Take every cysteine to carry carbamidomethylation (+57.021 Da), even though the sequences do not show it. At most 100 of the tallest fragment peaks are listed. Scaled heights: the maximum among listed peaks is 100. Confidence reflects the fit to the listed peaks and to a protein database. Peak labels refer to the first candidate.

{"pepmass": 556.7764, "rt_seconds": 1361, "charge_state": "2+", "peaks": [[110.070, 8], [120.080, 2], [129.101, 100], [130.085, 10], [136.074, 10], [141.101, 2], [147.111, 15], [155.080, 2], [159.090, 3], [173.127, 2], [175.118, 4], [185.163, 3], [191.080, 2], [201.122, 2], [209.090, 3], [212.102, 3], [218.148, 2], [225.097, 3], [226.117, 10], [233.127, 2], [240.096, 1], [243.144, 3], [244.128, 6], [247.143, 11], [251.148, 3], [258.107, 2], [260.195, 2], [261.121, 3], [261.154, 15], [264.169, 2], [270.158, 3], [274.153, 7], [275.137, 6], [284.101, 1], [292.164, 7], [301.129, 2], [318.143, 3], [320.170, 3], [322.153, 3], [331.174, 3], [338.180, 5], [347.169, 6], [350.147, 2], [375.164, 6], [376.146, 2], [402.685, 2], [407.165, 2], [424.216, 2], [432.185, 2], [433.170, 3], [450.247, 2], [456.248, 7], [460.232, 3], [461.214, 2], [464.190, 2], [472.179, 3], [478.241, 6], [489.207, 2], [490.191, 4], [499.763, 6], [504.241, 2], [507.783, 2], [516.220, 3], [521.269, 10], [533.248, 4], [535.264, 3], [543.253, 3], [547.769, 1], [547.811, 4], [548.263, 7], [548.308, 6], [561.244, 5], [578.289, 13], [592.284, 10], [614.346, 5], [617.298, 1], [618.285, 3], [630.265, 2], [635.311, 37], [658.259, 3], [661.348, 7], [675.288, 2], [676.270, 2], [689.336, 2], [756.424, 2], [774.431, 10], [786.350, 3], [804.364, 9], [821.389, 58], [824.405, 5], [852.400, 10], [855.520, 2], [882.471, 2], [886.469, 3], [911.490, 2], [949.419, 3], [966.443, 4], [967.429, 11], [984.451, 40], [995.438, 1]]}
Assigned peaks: 147.111 [y1 +K], 261.154 [y2 +N], 424.216 [y3 +Y], 521.269 [y4 +P], 578.289 [y5 +G], 635.311 [y6 +G], 821.389 [y7 +W], 984.451 [y8 +Y], 292.164 [b2 +KY], 478.241 [b3 +W], 535.264 [b4 +G], 592.284 [b5 +G], 689.336 [b6 +P], 852.400 [b7 +Y], 966.443 [b8 +N], 129.101 [y1-H2O], 130.085 [y1-NH3], 243.144 [y2-H2O], 244.128 [y2-NH3], 504.241 [y4-NH3], 618.285 [y6-NH3], 804.364 [y7-NH3], 402.685 [y7-NH3^2+], 967.429 [y8-NH3], 274.153 [b2-H2O], 275.137 [b2-NH3], 460.232 [b3-H2O], 461.214 [b3-NH3], 949.419 [b8-NH3], 264.169 [a2], 450.247 [a3], 824.405 [a7], 547.769 [precursor-H2O^2+], 548.263 [precursor-NH3^2+], 155.080 [internal GP], 212.102 [internal GGP], 233.127 [internal PY-CO], 261.121 [internal PY], 301.129 [internal WGG], 318.143 [internal GPY], 322.153 [internal YW-CO], 350.147 [internal YW], 375.164 [internal PYN], 407.165 [internal YWG], 432.185 [internal GPYN], 464.190 [internal YWGG], 136.074 [immonium Y], 159.090 [immonium W]
Best hit: KYWGGPYNK, probability 0.99
Modifications: none | Elemental formula: C54H73N13O13 | Mass error: -6.1 ppm | Bond coverage: 8 of 8 | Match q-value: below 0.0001 | From protein: N-acetyltransferase domain-containing protein (Fjoh_4701, A5FAR4) | Taxon: Flavobacterium johnsoniae

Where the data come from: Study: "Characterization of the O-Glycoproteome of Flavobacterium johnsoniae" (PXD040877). Material from Flavobacterium johnsoniae UW101 was analysed. Recorded for this sample: strain: UW101; material: soluble fraction; extract: SDS-PAGE gel bands, trypsin digest. The digesting enzyme was trypsin. Acquisition instrument: Orbitrap Fusion Lumos.